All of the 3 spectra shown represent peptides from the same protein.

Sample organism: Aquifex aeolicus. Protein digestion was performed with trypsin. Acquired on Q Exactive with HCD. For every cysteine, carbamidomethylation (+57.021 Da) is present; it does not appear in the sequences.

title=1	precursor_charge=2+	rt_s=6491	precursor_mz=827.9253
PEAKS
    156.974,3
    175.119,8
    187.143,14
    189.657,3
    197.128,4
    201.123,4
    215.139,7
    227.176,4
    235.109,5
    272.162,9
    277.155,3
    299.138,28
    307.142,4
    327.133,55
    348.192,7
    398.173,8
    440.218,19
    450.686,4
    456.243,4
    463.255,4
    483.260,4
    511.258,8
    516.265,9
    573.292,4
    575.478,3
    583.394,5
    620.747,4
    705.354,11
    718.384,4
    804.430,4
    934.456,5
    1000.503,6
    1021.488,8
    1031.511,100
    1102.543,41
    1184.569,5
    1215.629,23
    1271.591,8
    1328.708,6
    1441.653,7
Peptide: YYIIAPSEASSNLAR
Estimated confidence: high
Marked peaks:
- 175.119: y1
- 227.176: internal II
- 277.155: internal YI
- 299.138: a2
- 327.133: b2
- 440.218: b3
- 516.265: y10²⁺
- 718.384: y7
- 934.456: y9
- 1031.511: y10
- 1102.543: y11
- 1215.629: y12
- 1328.708: y13

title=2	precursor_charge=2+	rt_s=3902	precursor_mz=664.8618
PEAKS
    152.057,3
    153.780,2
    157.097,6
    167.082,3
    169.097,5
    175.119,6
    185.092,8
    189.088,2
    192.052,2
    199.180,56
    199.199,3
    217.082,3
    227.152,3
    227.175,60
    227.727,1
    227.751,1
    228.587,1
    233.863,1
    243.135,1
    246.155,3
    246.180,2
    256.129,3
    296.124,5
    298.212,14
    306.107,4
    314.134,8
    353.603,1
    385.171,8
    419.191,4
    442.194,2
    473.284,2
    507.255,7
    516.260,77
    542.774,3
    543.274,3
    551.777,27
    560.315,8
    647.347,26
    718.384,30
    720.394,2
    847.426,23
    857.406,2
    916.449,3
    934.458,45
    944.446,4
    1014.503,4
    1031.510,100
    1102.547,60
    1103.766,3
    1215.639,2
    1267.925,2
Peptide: IIAPSEASSNLAR
Estimated confidence: high
Marked peaks:
- 157.097: internal PS-CO
- 167.082: internal PS-H2O
- 169.097: internal AP
- 175.119: y1
- 185.092: internal PS
- 189.088: internal SE-CO
- 199.180: a2
- 217.082: internal SE
- 227.175: b2
- 246.155: y2
- 256.129: internal APS
- 296.124: internal PSE-H2O
- 298.212: b3
- 314.134: internal PSE
- 385.171: internal APSE
- 473.284: y4
- 507.255: y10-H2O²⁺
- 516.260: y10²⁺
- 542.774: y11-H2O²⁺
- 543.274: y11-H2O²⁺ isotope
- 551.777: y11²⁺
- 560.315: y5
- 647.347: y6
- 718.384: y7
- 847.426: y8
- 916.449: y9-H2O
- 934.458: y9
- 1031.510: y10
- 1102.547: y11
- 1215.639: y12

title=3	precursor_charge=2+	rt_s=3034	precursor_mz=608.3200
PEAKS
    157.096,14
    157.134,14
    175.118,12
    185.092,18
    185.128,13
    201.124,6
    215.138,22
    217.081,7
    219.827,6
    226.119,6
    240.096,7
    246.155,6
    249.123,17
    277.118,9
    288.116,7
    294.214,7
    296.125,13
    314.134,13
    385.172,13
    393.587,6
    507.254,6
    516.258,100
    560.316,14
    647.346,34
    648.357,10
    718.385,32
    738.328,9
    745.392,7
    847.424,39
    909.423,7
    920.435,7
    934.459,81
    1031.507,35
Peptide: IAPSEASSNLAR
Estimated confidence: high
Marked peaks:
- 157.096: internal PS-CO
- 157.134: a2
- 175.118: y1
- 185.092: internal PS
- 185.128: b2
- 217.081: internal SE
- 246.155: y2
- 288.116: internal SEA
- 296.125: internal PSE-H2O
- 314.134: internal PSE
- 385.172: internal APSE
- 507.254: y10-H2O²⁺
- 516.258: y10²⁺
- 560.316: y5
- 647.346: y6
- 718.385: y7
- 847.424: y8
- 934.459: y9
- 1031.507: y10

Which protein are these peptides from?
Glutamyl-tRNA(Gln) amidotransferase subunit A (gatA, O66610).

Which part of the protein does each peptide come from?
YYIIAPSEASSNLAR (302-316), IIAPSEASSNLAR (304-316), IAPSEASSNLAR (305-316).

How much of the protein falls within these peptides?
The coverage comes to 15 of 478 residues, or 3%.